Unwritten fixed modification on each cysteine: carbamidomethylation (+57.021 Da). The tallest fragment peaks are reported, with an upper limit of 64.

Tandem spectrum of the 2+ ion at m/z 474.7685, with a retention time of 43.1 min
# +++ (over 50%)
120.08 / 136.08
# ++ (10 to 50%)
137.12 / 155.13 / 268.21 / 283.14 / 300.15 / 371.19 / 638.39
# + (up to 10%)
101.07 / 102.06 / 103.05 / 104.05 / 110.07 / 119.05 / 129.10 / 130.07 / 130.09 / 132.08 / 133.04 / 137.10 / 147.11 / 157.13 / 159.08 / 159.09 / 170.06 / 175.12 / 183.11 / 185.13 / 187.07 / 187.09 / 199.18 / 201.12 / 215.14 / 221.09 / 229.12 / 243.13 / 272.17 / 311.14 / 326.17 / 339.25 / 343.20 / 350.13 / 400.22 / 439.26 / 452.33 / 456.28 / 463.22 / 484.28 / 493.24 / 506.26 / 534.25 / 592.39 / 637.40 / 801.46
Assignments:
155.13 y1 +K(+8.01)
268.21 y2 +L
339.25 y3 +A
452.33 y4 +L
638.39 y6 +GE
801.46 y7 +Y
311.14 b2 +FY
137.12 y1-H2O
283.14 a2
157.13 int(LA-CO)
159.08 int(GE-CO)
185.13 int(LA)
187.07 int(GE)
215.14 int(EL-CO)
221.09 int(YG)
243.13 int(EL)
300.15 int(GEL)
350.13 int(YGE)
371.19 int(GELA)
463.22 int(YGEL)
102.06 imm E
120.08 imm F
136.08 imm Y
Possible peptides:
1. FYGELALK(+8.01): near certain, 99%
PTMs: a heavy SILAC label on K8; Calculated mass: 947.5208 Da; Backbone bonds with an ion: 6 of 7; Protein: DNA-dependent protein kinase catalytic subunit (PRKDC, P78527); Residues: 156-163; Organism: Homo sapiens

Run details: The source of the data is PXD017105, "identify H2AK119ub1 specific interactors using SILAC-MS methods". The sample under study is from Homo sapiens. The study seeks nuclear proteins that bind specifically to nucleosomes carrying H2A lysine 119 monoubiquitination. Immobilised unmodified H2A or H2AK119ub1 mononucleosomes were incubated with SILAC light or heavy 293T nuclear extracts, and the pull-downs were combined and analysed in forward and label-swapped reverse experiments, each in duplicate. Conditions of this sample: strain: HEK293T; material: nuclear extract pull-down; extract: mononucleosome pull-down, in-gel digest; bait: H2AK119ub1 mononucleosome and unmodified H2A mononucleosome mixed. The peptides come from proteins digested with trypsin. Precursors were fragmented using HCD; instrument: Q Exactive.